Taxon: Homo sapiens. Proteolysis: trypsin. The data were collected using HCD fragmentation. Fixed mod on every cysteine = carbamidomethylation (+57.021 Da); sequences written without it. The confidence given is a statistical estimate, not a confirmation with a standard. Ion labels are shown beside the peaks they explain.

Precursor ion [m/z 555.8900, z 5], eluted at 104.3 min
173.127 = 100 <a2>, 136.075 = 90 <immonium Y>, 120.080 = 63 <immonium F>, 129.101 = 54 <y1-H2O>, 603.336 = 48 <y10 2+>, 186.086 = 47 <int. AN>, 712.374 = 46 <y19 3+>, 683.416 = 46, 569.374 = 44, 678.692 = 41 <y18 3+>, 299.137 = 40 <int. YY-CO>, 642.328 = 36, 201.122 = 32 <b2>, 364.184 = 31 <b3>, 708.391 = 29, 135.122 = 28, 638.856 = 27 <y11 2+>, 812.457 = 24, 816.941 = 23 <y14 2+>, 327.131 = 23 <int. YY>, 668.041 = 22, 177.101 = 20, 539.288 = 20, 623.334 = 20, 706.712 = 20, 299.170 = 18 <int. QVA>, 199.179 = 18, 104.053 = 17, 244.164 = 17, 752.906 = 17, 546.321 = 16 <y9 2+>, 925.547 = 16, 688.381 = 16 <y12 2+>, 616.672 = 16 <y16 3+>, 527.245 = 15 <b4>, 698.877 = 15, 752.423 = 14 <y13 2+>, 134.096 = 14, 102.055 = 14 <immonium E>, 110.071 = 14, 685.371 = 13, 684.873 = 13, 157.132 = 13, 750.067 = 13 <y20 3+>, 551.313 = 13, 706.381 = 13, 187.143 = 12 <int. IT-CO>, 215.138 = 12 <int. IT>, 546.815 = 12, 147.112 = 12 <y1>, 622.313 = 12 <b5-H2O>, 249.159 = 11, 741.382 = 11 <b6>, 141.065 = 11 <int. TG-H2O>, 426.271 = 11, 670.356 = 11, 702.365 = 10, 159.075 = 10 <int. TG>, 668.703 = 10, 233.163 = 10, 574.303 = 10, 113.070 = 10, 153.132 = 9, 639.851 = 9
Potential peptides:
  SIYYITGESKEQVANSAFVERVRK via the M+1 peak (0.85)
Molecular formula: C123H196N34O39
Protein: Heat shock protein HSP 90-beta (HSP90AB1, P08238)
Position in protein: 482-505
Neutral mass: 2774.414 Da (M+1 peak)
Residues the ladder does not order: S1-I2, G7-E8, S9-K10, S16-R23